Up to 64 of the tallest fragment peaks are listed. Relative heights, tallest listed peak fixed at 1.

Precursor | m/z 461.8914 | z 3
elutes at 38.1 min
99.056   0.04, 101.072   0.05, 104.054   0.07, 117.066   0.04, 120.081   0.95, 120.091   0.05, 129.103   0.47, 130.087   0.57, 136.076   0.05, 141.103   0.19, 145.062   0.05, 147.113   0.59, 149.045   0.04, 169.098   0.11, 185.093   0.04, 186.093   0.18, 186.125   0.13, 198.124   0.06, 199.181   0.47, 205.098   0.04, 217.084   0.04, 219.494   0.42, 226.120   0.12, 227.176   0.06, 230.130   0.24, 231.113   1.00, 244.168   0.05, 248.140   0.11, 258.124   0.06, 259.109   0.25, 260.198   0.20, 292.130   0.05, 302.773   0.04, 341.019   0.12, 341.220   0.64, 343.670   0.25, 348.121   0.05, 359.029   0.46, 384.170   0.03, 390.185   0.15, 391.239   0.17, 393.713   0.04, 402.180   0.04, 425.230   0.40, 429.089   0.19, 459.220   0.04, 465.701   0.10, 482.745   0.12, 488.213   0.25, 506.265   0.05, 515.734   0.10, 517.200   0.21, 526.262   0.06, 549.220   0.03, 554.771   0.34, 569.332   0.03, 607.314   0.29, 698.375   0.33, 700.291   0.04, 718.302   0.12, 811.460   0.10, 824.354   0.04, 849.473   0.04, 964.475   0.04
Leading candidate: QFGSDGK(+57.02)TDMLK
Conf.: leaning
Annotation:
Imm-F 120.081
y1 147.113
y1-NH3 130.087
y1-H2O 129.103
y7++ 425.230
y10++ 554.771
y5 607.314
b2-NH3 259.109
b9-H2O++ 488.213
y2 260.198
y3 391.239
y8++ 482.745
a2 248.140
Imm-M 104.054
y9++ 526.262
b2-H2O 258.124
internal GS 145.062
internal FGS 292.130
y4 506.265
internal TDM 348.121
a1 101.072
internal GS-CO 117.066
y8 964.475
internal DGK(+57.02)T 459.220
internal TD 217.084
internal FG 205.098
b4-H2O 402.180

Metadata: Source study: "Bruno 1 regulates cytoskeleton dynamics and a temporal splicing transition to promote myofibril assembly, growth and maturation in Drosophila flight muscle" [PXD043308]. Organism: Drosophila melanogaster. The study examines how the CELF family RNA-binding protein Bruno 1 (Bru1) controls myofibril assembly, growth and maturation and a developmental splicing transition in Drosophila indirect flight muscle. Whole-proteome label-free mass spectrometry compared control (w1118) and bru1 mutant (bru1M2) flight muscle at 72 h after puparium formation and in 1-day adults, with 4 biological replicates per genotype, alongside mRNA-Seq. The sample: material: flight muscle. The enzyme used for digestion was trypsin. MS instrument: Q Exactive HF | fragmentation: HCD.